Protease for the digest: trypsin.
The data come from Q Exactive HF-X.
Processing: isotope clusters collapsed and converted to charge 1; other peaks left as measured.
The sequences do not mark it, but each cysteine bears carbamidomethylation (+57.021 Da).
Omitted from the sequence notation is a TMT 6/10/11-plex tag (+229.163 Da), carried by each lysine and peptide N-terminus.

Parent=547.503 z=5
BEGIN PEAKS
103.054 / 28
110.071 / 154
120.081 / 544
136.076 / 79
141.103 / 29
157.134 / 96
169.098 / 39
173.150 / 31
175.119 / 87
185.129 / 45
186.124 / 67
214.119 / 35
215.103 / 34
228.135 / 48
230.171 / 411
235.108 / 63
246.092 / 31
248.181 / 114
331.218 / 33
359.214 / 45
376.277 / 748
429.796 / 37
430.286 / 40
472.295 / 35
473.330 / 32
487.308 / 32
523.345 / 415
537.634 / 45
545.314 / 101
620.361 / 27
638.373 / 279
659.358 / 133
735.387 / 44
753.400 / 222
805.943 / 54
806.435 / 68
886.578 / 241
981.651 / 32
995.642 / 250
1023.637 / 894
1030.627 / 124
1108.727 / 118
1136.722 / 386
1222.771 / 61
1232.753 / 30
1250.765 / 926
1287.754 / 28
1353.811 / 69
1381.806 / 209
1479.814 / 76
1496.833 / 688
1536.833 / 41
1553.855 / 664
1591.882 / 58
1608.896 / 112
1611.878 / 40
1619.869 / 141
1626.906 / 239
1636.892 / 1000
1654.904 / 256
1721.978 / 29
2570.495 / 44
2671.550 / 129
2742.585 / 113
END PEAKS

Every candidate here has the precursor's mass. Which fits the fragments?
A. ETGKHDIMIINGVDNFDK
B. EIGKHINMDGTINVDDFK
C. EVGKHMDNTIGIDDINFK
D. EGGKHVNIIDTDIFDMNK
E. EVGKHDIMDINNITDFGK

(B)
b and y ions matched: 4 for A, 14 for B, 3 for C, 2 for D and 2 for E.

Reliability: confident
Assignments: 1636.892 -> b11-H2O, 1250.765 -> b7, 1023.637 -> b5, 376.277 -> y1, 1496.833 -> b9, 1553.855 -> b10, 120.081 -> Imm-F, 523.345 -> y2, 230.171 -> tag ion, 1136.722 -> b6, 638.373 -> y3, 1654.904 -> b11, 995.642 -> a5, 886.578 -> b4, 1626.906 -> a11, 753.400 -> y4, 1381.806 -> b8, 110.071 -> Imm-H, 1108.727 -> a6, 1479.814 -> b9-NH3, 1353.811 -> a8, 186.124 -> internal-NV-CO, 1222.771 -> a7, 228.135 -> internal-IN, 359.214 -> b1, 735.387 -> y4-H2O, 1536.833 -> b10-NH3, 472.295 -> b2, 214.119 -> internal-NV, 215.103 -> internal-VD, 331.218 -> a1, 246.092 -> internal-NM, 1232.753 -> b7-H2O, 620.361 -> y3-H2O